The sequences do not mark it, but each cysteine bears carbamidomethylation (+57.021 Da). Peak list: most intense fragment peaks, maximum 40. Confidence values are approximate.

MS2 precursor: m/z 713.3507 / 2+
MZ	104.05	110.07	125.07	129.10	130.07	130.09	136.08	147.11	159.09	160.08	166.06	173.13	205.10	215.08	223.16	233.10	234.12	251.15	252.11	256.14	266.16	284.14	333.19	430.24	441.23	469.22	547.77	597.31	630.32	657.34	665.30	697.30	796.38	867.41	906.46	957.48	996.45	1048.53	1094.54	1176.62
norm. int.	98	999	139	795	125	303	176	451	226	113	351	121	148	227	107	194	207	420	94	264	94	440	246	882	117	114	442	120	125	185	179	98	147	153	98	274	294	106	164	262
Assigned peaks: 147.11 y1 +K | 333.19 y2 +W | 430.24 y3 +P | 630.32 y5 +AE | 957.48 y8 +NNV | 1094.54 y9 +H | 547.77 y9^2+ | 597.31 y10^2+ +V | 233.10 b2 +MT | 469.22 b4 +VH | 697.30 b6 +NN | 796.38 b7 +V | 867.41 b8 +A | 996.45 b9 +E | 129.10 y1-H2O | 130.09 y1-NH3 | 215.08 b2-H2O | 205.10 a2 | 441.23 a4 | 252.11 internal HN | 256.14 internal PW-CO | 284.14 internal PW | 104.05 M immonium | 110.07 H immonium | 159.09 W immonium
Peptide candidates:
1. MTVHNNVAEPWK [near certain, 99%]
Modifications: none | Chemical formula: C63H96N18O18S | Theoretical neutral mass: 1424.6871 Da | Precursor mass error: -0.2 ppm | Cleavages seen: 9 of 11 | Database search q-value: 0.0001 | Source protein: Glucose-1-phosphate cytidylyltransferase (rfbF, C7G9D9) | Protein positions: 84-95 | Protein's organism: Roseburia intestinalis | Observed mass: 1424.687 Da | Order taken from the database: M1-T2

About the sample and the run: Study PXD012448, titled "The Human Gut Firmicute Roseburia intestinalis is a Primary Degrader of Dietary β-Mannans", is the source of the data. The specimen is from Roseburia intestinalis L1-82. The study asks how the gut Firmicute Roseburia intestinalis degrades dietary β-mannans. Cultures grown on YCFA with glucose or acetylated galactoglucomannan (AcGGM) as sole carbon source were compared by label-free proteomics of gel-fractionated proteins. Sample conditions: strain: L1-82; genome: PRJNA30005; medium: YCFA with 0.5% glucose; time: mid-exponential phase. The digesting enzyme was trypsin. MS instrument: Q Exactive | fragmentation: HCD.